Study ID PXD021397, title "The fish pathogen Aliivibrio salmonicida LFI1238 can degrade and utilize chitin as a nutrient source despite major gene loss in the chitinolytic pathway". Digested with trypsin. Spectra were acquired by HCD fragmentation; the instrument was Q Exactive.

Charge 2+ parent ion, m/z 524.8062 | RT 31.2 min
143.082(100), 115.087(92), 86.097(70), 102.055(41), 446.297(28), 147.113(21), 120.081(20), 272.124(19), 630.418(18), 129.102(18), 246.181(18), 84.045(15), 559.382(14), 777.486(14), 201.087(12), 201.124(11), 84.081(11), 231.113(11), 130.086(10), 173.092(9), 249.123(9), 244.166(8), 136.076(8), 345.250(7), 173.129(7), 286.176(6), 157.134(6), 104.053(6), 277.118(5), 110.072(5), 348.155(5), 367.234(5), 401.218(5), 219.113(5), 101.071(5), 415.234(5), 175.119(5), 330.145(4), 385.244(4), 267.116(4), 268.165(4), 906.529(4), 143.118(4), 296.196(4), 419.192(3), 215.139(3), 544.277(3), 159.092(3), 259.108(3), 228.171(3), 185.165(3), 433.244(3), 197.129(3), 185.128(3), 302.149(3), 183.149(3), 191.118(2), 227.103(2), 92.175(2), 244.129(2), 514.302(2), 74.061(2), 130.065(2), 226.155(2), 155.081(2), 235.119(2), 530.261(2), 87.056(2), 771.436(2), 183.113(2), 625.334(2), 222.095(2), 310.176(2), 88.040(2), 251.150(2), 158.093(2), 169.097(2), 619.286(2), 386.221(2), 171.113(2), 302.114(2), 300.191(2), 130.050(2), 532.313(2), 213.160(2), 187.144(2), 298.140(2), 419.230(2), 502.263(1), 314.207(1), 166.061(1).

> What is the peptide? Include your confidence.
AAEFAITVVK
Probability: 99%

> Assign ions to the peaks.
74.061 immonium T
84.045 immonium E-H2O
84.081 immonium K-NH3
86.097 immonium L/I
102.055 immonium E
115.087 a2
120.081 immonium F
129.102 y1-H2O
130.086 y1-NH3
143.082 b2
147.113 y1
157.134 internal AI-CO
173.092 internal AE-CO
173.129 internal TV-CO
183.113 internal TV-H2O
185.128 internal AI
187.144 internal IT-CO
191.118 internal FA-CO
197.129 internal IT-H2O
201.087 internal AE
201.124 internal TV
215.139 internal IT
219.113 internal FA
228.171 y2-H2O
244.129 a3
246.181 y2
249.123 internal EF-CO
259.108 internal EF-H2O
268.165 internal AIT-H2O
272.124 b3
277.118 internal EF
286.176 internal AIT
296.196 internal ITV-H2O
300.191 internal TVV
314.207 internal ITV
330.145 internal AEF-H2O
345.250 y3
348.155 internal AEF
385.244 internal AITV
419.192 b4
433.244 internal FAIT
446.297 y4
559.382 y5
630.418 y6
777.486 y7
906.529 y8

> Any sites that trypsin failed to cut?
None present.